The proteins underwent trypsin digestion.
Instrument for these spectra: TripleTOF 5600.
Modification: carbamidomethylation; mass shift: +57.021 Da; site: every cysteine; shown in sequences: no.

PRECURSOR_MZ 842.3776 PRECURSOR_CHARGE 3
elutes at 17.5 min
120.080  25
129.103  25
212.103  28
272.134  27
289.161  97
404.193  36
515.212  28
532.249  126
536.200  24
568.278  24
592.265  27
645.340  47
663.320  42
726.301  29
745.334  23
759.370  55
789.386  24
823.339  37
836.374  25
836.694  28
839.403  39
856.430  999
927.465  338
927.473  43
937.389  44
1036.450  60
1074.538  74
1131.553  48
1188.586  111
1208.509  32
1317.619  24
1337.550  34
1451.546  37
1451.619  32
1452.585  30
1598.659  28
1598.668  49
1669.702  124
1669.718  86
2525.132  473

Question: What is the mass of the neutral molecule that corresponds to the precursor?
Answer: In daltons, 2524.111, from (m/z − 1.00728) × 3.

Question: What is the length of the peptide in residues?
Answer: A total of 23 residues.

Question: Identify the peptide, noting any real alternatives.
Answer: KYGQDACNVGDEGGFAPNIQDNR
Confidence: confident

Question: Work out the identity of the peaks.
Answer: y2 = 289.16, y3 = 404.19, y4 = 532.25, y5 = 645.34, y6 = 759.37, y7 = 856.43, y8 = 927.47, y9 = 1074.54, y10 = 1131.55, y11 = 1188.59, y12 = 1317.62, y14^2 = 745.33, b5 = 592.27, b6 = 663.32, b7 = 823.34, b8 = 937.39, b9 = 1036.45, b11 = 1208.51, b12 = 1337.55, b14^2 = 726.30, b15 = 1598.66, b16 = 1669.70, y2-17 = 272.13, y4-17 = 515.21, y7-17 = 839.40, precursor-18^3 = 836.37, precursor-17^3 = 836.69, precursor = 2525.13, int PN = 212.10, int PNIQD = 568.28, imm. F = 120.08